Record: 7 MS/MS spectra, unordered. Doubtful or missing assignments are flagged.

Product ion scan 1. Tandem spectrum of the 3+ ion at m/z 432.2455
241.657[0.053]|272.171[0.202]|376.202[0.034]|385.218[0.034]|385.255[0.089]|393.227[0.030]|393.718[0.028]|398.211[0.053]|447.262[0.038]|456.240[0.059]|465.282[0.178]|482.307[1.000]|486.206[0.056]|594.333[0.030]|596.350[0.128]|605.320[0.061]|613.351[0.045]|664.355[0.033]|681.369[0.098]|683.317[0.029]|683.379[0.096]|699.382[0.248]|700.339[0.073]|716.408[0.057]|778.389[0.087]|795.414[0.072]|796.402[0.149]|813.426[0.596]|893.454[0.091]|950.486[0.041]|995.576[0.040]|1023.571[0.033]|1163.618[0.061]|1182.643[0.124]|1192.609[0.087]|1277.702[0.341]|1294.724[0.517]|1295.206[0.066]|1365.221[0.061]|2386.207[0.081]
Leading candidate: LK(hib)HFSNPIPR, 0.90
Modifications: hydroxyisobutyrylation on K2; Formula: C60H95N17O15; Calculated mass: 1293.7194 Da; Explained intensity: 73%; Precursor neutral mass: 1293.715 Da
Assigned peaks: 482.31 -> y4 | 813.43 -> b6 | 1294.72 -> precursor | 699.38 -> b5 | 272.17 -> y2 | 465.28 -> b3 | 796.40 -> b6-NH3 | 596.35 -> y5 | 681.37 -> b5-H2O | 683.38 -> y6 | 893.45 -> b7-NH3 | 385.26 -> y3 | 795.41 -> b6-H2O | 1163.62 -> y9-H2O | 486.21 -> internal HFSN | 398.21 -> b6-H2O^2 | 241.66 -> y4^2 | 950.49 -> y8-NH3 | 1023.57 -> b8 | 594.33 -> b4-H2O

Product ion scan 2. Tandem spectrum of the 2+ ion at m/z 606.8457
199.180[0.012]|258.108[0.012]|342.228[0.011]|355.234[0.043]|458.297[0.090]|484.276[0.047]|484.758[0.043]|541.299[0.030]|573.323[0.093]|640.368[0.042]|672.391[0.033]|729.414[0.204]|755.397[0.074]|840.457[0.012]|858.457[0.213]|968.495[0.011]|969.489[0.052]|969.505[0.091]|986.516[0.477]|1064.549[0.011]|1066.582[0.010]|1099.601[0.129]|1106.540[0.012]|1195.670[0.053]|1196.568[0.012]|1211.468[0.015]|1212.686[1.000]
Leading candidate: ILQEGVDPK(hib)K, 0.90
Modifications: hydroxyisobutyrylation on K9; Formula: C54H93N13O18; Calculated mass: 1211.6762 Da; Explained intensity: 92%; Precursor neutral mass: 1211.677 Da
Assigned peaks: 1212.69 -> precursor | 986.52 -> y8 | 858.46 -> y7 | 729.41 -> y6 | 1099.60 -> y9 | 573.32 -> y4 | 458.30 -> y3 | 755.40 -> b7 | 969.49 -> y8-NH3 | 484.28 -> b4 | 355.23 -> b3 | 484.76 -> y8-H2O^2 | 640.37 -> b6 | 672.39 -> y5 | 541.30 -> b5 | 199.18 -> a2 | 258.11 -> internal QE | 1066.58 -> b9

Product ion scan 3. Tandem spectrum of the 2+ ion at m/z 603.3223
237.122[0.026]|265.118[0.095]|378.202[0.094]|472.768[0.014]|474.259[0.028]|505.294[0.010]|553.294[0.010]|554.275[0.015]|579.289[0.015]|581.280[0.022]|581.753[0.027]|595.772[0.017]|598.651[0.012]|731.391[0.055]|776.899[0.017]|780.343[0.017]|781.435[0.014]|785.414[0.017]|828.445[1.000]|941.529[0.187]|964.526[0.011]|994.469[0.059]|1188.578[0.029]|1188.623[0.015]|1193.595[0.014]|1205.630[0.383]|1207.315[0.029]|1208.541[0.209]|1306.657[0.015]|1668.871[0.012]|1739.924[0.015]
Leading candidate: TYIPPK(lac)GETK, 0.35; else another sequence or form, 0.65
Precursor neutral mass: 1204.630 Da
Assigned peaks: 828.45 -> y7 | 941.53 -> y8 | 265.12 -> b2 | 378.20 -> b3 | 731.39 -> y6 | 237.12 -> a2

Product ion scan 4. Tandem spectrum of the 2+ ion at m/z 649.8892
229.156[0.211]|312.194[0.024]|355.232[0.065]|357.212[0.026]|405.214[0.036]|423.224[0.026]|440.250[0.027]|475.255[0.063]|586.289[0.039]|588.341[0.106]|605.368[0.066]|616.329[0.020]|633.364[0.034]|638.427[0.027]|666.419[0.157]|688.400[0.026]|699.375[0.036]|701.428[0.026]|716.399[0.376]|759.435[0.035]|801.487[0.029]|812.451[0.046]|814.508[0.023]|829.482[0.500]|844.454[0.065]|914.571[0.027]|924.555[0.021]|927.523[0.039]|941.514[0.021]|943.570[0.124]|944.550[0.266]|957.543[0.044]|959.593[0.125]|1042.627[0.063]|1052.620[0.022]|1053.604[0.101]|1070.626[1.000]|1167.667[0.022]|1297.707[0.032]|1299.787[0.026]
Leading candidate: LLQPK(hib)YLQPL, 0.90
Modifications: hydroxyisobutyrylation on K5; Formula: C63H103N13O16; Calculated mass: 1297.7646 Da; Explained intensity: 82%; Precursor neutral mass: 1297.764 Da
Assigned peaks: 1070.63 -> b8 | 829.48 -> b6 | 716.40 -> internal PK(hib)YLQ | 944.55 -> y7 | 229.16 -> y2 | 666.42 -> b5 | 588.34 -> internal PK(hib)YL | 1053.60 -> b8-NH3 | 355.23 -> b3 | 475.26 -> internal PK(hib)Y | 1042.63 -> a8 | 812.45 -> b6-NH3 | 927.52 -> y7-NH3 | 405.21 -> internal YLQ | 633.36 -> y5 | 801.49 -> a6 | 638.43 -> a5 | 440.25 -> internal QPK(hib) | 357.21 -> y3 | 312.19 -> internal PK(hib) | 1167.67 -> b9 | 1052.62 -> b8-H2O | 924.56 -> b7-H2O | 616.33 -> y5-NH3

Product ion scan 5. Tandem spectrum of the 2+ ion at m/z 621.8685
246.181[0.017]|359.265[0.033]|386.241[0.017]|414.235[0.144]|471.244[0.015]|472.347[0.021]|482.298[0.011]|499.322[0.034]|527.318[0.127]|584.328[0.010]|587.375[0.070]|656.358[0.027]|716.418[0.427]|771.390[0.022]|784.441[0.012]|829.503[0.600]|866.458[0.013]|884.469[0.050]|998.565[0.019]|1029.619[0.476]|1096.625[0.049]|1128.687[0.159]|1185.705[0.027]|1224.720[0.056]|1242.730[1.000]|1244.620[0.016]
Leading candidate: GGVK(lac)LEDLIVK, 0.90
Modifications: lactylation on K4; Formula: C56H99N13O18; Calculated mass: 1241.7231 Da; Explained intensity: 96%; Precursor neutral mass: 1241.722 Da
Assigned peaks: 1242.73 -> precursor | 829.50 -> y7 | 1029.62 -> y8 | 716.42 -> y6 | 1128.69 -> y9 | 414.24 -> b4 | 527.32 -> b5 | 587.38 -> y5 | 884.47 -> b8 | 1096.63 -> b10 | 499.32 -> a5 | 359.27 -> y3 | 1185.71 -> y10 | 656.36 -> b6 | 771.39 -> b7 | 472.35 -> y4 | 386.24 -> a4 | 246.18 -> y2 | 471.24 -> internal LEDL | 866.46 -> b8-H2O

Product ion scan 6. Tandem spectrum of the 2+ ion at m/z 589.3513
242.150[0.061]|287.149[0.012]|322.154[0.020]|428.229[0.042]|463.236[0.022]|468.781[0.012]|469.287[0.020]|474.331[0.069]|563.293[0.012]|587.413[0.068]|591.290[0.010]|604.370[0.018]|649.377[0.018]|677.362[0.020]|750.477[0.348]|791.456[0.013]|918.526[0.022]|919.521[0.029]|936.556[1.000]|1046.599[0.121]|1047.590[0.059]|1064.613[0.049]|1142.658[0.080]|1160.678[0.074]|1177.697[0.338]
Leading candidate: LQWYLK(hib)LK, 0.85; else another sequence or form, 0.15
Modifications: hydroxyisobutyrylation on K6; Formula: C59H92N12O13; Calculated mass: 1176.6907 Da; Explained intensity: 85%; Precursor neutral mass: 1176.688 Da
Assigned peaks: 936.56 -> y6 | 750.48 -> y5 | 1177.70 -> precursor | 474.33 -> y3 | 587.41 -> y4 | 242.15 -> b2 | 1047.59 -> y7-NH3 | 1064.61 -> y7 | 428.23 -> b3 | 919.52 -> y6-NH3 | 463.24 -> internal WYL | 677.36 -> internal WYLK(hib) | 604.37 -> internal YLK(hib)L | 468.78 -> y6^2 | 591.29 -> b4

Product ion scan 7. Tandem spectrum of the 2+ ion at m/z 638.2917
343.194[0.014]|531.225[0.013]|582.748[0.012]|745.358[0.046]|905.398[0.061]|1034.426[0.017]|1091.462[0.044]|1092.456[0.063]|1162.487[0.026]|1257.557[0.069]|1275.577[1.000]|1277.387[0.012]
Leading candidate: LAGEC(cam)GGK(hib)NFH, 0.90
Modifications: carbamidomethylation on C5 and hydroxyisobutyrylation on K8; Formula: C54H82N16O18S; Calculated mass: 1274.5714 Da; Explained intensity: 88%; Precursor neutral mass: 1274.569 Da
Assigned peaks: 1275.58 -> precursor | 905.40 -> y7 | 745.36 -> y6 | 1091.46 -> y9 | 1162.49 -> y10 | 1034.43 -> y8 | 531.23 -> b5

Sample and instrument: The sample was obtained from Mus musculus. Proteolytic enzyme: trypsin. MS instrument: timsTOF Pro. Charge deconvolution was applied to those fragments whose charge was readable.